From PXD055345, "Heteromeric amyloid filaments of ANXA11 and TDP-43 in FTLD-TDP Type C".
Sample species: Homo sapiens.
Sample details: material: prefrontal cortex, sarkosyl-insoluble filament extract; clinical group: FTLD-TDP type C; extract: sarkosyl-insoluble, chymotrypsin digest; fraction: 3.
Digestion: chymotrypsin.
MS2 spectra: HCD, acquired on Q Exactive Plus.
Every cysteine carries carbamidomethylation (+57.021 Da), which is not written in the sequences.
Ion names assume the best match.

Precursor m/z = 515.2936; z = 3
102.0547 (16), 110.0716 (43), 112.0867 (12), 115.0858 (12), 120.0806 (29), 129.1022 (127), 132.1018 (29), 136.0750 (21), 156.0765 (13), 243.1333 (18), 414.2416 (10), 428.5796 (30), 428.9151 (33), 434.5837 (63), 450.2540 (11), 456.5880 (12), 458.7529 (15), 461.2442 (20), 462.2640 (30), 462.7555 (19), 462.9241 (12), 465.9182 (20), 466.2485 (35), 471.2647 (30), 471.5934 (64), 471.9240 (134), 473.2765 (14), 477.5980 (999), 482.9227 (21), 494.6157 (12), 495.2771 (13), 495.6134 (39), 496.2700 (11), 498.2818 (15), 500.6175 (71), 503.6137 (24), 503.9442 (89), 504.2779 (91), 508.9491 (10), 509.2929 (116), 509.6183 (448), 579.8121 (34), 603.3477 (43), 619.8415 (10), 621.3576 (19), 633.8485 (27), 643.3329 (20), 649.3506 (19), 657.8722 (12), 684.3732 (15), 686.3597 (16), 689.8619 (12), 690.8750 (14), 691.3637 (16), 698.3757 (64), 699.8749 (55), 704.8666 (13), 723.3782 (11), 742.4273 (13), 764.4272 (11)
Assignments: 132.1018 = y1 | 504.2779 = y4 | 603.3477 = y5 | 579.8121 = y10++ | 657.8722 = y11++ | 686.3597 = b6 | 471.2647 = b8++ | 243.1333 = y2-H2O | 742.4273 = y6-NH3 | 649.3506 = y11-NH3++ | 699.8749 = y12-NH3++ | 462.2640 = b8-H2O++ | 462.7555 = b8-NH3++ | 633.8485 = b11-NH3++ | 698.3757 = b12-NH3++ | 509.2929 = prec-H2O+++ | 509.6183 = prec-NH3+++ | 102.0547 = imm(E) | 112.0867 = imm(R-NH3)
Putative IDs:
1. KTREGNVRVSREL [confident]
Modified residues: none
Elemental formula: C63H114N24O21
Theoretical neutral mass: 1542.8590 Da
Precursor mass error: -0.0 ppm
Intensity explained: 34%
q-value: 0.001
Observed mass: 1542.859 Da